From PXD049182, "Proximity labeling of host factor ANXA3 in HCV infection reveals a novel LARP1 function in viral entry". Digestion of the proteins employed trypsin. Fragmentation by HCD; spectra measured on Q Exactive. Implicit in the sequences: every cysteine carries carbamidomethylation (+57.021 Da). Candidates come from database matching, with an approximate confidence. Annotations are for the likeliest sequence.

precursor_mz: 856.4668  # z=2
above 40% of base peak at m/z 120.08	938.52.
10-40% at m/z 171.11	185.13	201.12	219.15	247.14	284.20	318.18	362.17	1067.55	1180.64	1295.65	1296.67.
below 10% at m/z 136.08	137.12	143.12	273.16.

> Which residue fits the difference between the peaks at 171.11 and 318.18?
The observed gap, 147.07, agrees with the residue mass of phenylalanine (F), 147.07.

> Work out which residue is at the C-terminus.
Residue: arginine (R).

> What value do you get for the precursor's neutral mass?
1710.919 Da, where the mass equals 2 times (m/z − 1.00728).

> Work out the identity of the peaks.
[(120.08, "imm(F)"), (143.12, "a(2)"), (171.11, "b(2)"), (185.13, "y(1)"), (201.12, "int TV"), (219.15, "int VF-CO"), (247.14, "int VF"), (284.20, "y(2)"), (318.18, "b(3)"), (362.17, "int FVD"), (938.52, "y(8)"), (1067.55, "y(9)"), (1180.64, "y(10)"), (1295.65, "y(11)")]

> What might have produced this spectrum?
AVFVDLEPTVIDEVR[Label:13C(6)15N(4)]
Probability correct: 99%

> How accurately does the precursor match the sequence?
Using the theoretical m/z of 856.4607, one obtains an error of +7.2 ppm.